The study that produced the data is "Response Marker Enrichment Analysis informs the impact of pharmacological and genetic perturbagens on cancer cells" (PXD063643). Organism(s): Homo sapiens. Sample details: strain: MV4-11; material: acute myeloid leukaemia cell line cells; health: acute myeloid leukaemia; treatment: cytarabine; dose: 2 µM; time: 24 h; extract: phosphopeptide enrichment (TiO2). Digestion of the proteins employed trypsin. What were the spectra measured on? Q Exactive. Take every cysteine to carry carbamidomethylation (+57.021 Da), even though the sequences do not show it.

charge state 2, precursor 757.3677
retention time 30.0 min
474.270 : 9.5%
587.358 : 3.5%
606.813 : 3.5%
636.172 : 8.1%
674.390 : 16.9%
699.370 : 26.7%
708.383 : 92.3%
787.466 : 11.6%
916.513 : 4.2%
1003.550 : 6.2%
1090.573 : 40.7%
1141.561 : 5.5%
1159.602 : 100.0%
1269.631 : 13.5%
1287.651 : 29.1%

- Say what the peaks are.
  - y4, 474.270
- y5, 587.358
- y6, 674.390
- y7, 787.466
- y8, 916.513
- y9, 1003.550
- y10, 1090.573
- y11-H3PO4, 1159.602
- y12-H3PO4, 1287.651
- prec-H3PO4²⁺, 708.383

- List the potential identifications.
  KQS[Phospho]SSEISLAVER
Estimated confidence: 0.85
Not ruled out: KQSS[Phospho]SEISLAVER 0.10
These differ only in where the modification sits.

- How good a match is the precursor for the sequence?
  We calculate m/z 757.3665, so the error is +1.5 ppm.

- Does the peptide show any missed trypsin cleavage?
  It contains 1, located after K1.